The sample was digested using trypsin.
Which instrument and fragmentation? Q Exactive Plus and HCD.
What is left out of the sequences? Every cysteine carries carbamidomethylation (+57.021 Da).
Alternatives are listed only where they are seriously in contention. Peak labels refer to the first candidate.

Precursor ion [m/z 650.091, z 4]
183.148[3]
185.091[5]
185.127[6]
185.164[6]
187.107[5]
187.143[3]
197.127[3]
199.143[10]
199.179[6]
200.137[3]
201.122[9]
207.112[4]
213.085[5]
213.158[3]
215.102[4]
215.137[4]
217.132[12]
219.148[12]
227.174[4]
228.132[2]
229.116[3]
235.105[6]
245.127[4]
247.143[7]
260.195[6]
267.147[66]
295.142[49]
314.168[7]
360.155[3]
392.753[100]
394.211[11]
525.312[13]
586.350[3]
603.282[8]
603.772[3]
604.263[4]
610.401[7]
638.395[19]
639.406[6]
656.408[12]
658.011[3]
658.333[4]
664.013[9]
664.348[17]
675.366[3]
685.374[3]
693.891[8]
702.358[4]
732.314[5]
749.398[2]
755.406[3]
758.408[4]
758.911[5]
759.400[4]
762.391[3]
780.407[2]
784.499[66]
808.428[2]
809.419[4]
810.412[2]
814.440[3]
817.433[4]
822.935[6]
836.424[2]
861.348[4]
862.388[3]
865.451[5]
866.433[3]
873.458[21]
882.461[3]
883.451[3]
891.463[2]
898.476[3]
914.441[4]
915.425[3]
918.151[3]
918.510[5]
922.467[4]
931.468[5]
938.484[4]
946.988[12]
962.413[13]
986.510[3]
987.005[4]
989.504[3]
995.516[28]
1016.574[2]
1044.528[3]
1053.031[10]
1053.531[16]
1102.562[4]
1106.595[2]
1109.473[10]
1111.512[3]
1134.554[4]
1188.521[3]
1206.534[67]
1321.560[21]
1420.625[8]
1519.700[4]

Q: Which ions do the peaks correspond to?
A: 260.20 y2 +LK | 784.50 y7 | 392.75 y7^2+ | 693.89 y12^2+ | 758.41 y13^2+ +E | 822.94 y14^2+ +Q[Deamidated] | 873.46 y15^2+ +T | 946.99 y16^2+ +F | 995.52 y17^2+ +P | 664.01 y17^3+ | 1053.03 y18^2+ +D | 702.36 y18^3+ | 1102.56 y19^2+ +V | 295.14 b2 +FF | 394.21 b3 +V | 685.37 y12-NH3^2+ | 938.48 y16-NH3^2+ | 986.51 y17-H2O^2+ | 987.01 y17-NH3^2+ | 267.15 a2 | 185.09 int. DP-CO | 185.13 int. AL | 187.11 int. VD-CO | 199.14 int. VV | 201.12 int. TV | 207.11 int. FS-CO | 213.09 int. DP | 215.10 int. VD | 217.13 int. PF-CO | 219.15 int. FV-CO | 235.11 int. FS | 245.13 int. PF | 247.14 int. FV | 314.17 int. VVD | 360.16 int. DPF | 525.31 int. PRTVA | 603.28 int. PFSRD | 638.40 int. PRTVAL | 664.35 y17^3+ isotope | 758.91 y13^2+ isotope | 1053.53 y18^2+ isotope

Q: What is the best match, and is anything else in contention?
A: FFVVDPFTQ[Deamidated]EPFSRDPRTVALK (prob. 98%)

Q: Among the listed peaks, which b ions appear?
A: b2 and b3.

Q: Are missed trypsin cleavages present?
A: The enzyme failed to cut after R14 and R17, giving a count of 2.

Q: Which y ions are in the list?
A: y2, y7, y12, y13, y14, y15, y16, y17, y18 and y19.

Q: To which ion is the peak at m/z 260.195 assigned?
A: The identity of the m/z 260.195 peak is y2: the last 2 residues (LK), charge 1+.